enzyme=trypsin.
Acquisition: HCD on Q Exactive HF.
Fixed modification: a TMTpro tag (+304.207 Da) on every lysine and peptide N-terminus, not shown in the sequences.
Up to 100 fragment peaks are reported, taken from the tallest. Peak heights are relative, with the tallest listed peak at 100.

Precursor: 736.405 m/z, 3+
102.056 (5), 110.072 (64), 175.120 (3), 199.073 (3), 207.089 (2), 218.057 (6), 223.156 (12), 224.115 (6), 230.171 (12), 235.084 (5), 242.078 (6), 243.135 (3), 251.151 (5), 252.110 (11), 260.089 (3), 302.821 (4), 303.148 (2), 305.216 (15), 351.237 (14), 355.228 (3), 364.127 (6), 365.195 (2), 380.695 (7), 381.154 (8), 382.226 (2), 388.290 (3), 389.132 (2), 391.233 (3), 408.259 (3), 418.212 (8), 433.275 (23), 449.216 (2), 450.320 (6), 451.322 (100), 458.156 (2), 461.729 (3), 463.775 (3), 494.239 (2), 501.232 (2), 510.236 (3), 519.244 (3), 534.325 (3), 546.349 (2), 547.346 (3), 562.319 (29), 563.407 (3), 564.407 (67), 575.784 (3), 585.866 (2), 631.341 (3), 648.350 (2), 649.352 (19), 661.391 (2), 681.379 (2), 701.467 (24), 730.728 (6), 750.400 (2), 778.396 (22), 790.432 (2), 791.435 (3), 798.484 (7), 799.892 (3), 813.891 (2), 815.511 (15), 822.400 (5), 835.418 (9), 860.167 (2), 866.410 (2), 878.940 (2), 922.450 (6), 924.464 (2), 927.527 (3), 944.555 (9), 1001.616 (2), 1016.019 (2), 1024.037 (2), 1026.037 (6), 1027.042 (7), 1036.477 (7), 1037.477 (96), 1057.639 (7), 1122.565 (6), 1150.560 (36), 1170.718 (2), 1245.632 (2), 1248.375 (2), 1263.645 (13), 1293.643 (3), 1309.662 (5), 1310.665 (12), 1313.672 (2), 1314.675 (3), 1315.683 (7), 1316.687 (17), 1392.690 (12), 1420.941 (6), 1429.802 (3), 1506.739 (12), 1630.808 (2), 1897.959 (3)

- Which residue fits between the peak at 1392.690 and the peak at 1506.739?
  Difference 114.049, in line with asparagine (N) (residue mass 114.043).

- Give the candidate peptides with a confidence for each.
  QESEGSDLLENHIK - 99%

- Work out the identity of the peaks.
  451.322 = y(1); 564.407 = y(2); 701.467 = y(3); 351.237 = y(3)(2+); 815.511 = y(4); 408.259 = y(4)(2+); 944.555 = y(5); 1057.639 = y(6); 1170.718 = y(7); 585.866 = y(7)(2+); 1429.802 = y(10); 433.275 = b(1); 562.319 = b(2); 649.352 = b(3); 778.396 = b(4); 835.418 = b(5); 922.450 = b(6); 1037.477 = b(7); 1150.560 = b(8); 1263.645 = b(9); 1392.690 = b(10); 1506.739 = b(11); 822.400 = b(12)(2+); 878.940 = b(13)(2+); 798.484 = y(4)-NH3; 927.527 = y(5)-NH3; 463.775 = y(5)-H2O(2+); 631.341 = b(3)-H2O; 1245.632 = b(9)-H2O; 813.891 = b(12)-NH3(2+); 534.325 = a(2); 750.400 = a(4); 1122.565 = a(8); 730.728 = p-NH3(3+); 223.156 = int. HI-CO; 224.115 = int. NH-CO; 242.078 = int. GSD-H2O; 243.135 = int. LE; 251.151 = int. HI; 252.110 = int. NH; 260.089 = int. GSD; 365.195 = int. NHI; 381.154 = int. ENH; 389.132 = int. EGSD; 494.239 = int. LENH; 102.056 = immonium E; 110.072 = immonium H; 305.216 = cleaved tag